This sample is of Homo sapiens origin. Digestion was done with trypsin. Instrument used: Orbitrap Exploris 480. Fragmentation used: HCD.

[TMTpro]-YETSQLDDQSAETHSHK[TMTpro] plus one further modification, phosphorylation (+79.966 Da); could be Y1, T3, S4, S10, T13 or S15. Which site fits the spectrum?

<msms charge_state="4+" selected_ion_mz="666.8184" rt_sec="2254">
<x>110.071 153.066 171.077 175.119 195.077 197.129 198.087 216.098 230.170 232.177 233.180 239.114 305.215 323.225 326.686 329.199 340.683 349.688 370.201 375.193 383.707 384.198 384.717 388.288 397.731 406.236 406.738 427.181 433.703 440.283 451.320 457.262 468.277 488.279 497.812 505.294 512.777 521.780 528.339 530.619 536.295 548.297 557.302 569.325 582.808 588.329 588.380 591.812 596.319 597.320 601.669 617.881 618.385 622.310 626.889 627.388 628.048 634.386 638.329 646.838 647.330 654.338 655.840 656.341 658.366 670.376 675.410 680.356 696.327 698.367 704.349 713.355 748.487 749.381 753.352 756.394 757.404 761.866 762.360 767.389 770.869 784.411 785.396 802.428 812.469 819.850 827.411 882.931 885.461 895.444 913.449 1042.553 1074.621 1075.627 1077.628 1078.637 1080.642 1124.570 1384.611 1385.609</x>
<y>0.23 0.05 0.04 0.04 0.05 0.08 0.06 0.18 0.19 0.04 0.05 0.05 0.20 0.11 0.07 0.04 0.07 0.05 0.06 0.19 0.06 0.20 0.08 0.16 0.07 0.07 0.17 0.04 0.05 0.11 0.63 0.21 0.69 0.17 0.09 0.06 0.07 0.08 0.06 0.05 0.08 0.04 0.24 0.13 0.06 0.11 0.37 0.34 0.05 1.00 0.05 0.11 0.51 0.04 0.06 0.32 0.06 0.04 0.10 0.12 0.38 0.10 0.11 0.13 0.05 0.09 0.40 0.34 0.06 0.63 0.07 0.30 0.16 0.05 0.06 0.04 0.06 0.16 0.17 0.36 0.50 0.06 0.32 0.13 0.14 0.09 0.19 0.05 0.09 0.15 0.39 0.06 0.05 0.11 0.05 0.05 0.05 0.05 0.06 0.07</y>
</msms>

S10 carries the modification: [TMTpro]-YETSQLDDQS[Phospho]AETHSHK[TMTpro]. The assignment to S10 agrees with y5++ at 457.262, y6++ at 521.780 and y7++ at 557.302, while the assignment to T13 does not. Fits S10, not S15: y5++ at 457.262, y7++ at 557.302 and y3 at 675.410. With the modification on S10 there is a fit to b4 at 785.396, y11++ at 819.850 and b5 at 913.449; with it on S4 there is not.

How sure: firm
Assigned peaks:
- 451.320: y1
- 588.380: y2
- 675.410: y3
- 812.469: y4
- 406.738: y4++
- 457.262: y5++
- 1042.553: y6
- 521.780: y6++
- 557.302: y7++
- 819.850: y11++
- 468.277: b1
- 597.320: b2
- 698.367: b3
- 785.396: b4
- 913.449: b5
- 397.731: y4-H2O++
- 512.777: y6-H2O++
- 548.297: y7-H2O++
- 591.812: y8-H3PO4++
- 655.840: y9-H3PO4++
- 713.355: y10-H3PO4++
- 770.869: y11-H3PO4++
- 827.411: y12-H3PO4++
- 680.356: b3-H2O
- 767.389: b4-H2O
- 895.444: b5-H2O
- 440.283: a1
- 569.325: a2
- 670.376: a3
- 757.404: a4
- 885.461: a5
- 198.087: internal-SQ-H2O
- 216.098: internal-SQ
- 239.114: internal-TH
- 110.071: immonium H
- 305.215: whole tag
- 656.341: y9-H3PO4++ isotope